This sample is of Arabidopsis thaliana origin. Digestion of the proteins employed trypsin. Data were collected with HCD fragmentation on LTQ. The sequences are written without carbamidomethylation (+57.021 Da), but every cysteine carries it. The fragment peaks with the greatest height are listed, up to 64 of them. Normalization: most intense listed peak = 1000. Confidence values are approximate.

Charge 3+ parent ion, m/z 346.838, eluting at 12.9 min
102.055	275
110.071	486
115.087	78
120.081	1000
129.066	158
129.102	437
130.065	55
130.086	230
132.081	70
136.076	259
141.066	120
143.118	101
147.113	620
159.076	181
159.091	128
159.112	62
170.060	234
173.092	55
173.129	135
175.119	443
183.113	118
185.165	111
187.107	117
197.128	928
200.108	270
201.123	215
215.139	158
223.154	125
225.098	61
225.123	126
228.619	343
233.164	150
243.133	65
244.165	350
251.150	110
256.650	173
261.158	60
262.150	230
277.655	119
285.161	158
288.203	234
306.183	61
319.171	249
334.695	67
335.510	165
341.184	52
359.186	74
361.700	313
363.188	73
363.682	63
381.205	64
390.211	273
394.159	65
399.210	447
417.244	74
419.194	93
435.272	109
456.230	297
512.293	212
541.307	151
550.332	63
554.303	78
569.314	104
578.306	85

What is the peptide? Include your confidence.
{"FSSYHELR": "99%"}

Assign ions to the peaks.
[(102.055, "imm E"), (110.071, "imm H"), (120.081, "imm F"), (136.076, "imm Y"), (175.119, "y1"), (277.655, "y4²⁺"), (288.203, "y2"), (359.186, "y5²⁺"), (417.244, "y3"), (554.303, "y4")]

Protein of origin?
Auxin response factor 8 (ARF8, Q9FGV1), residues 725 to 732; it is shared, with other genes numbering 5.

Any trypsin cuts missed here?
No site was missed.

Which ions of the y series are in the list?
y1, y2, y3, y4 and y5.

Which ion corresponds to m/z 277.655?
The signal at m/z 277.655 corresponds to y4²⁺, namely the last 4 residues (HELR), charge 2+.